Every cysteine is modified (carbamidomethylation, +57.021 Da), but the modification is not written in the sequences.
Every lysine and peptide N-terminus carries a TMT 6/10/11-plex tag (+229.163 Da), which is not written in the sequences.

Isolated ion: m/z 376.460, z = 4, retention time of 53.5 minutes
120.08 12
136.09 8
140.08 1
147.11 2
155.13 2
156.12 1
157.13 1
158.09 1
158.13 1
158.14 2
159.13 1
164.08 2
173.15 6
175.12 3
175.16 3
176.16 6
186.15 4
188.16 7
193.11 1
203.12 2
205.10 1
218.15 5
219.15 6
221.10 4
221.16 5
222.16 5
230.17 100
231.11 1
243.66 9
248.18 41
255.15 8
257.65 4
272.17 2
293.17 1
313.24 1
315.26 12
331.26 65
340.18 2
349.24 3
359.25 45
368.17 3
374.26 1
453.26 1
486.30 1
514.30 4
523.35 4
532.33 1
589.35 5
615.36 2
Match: FHAEEHFK
Assignment confidence: 90%
Cleavages seen: 3 of 7
From protein: Zinc finger ZZ-type and EF-hand domain-containing protein 1 (Zzef1, Q5SSH7)
Residues: 611-618
Organism: Mus musculus
Neutral mass: 1501.811 Da
Peak annotations:
  120.08 immonium F
  230.17 whole tag
  257.65 b2++
  293.17 b3++
  349.24 a1+
  359.25 y1-NH3+
  486.30 a2+
  514.30 b2+
  523.35 y2+

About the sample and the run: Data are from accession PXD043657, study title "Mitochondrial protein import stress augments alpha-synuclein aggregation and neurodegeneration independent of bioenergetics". The sample under study is from Mus musculus. Protease for the digest: trypsin. Instrument of acquisition: Orbitrap Fusion Lumos.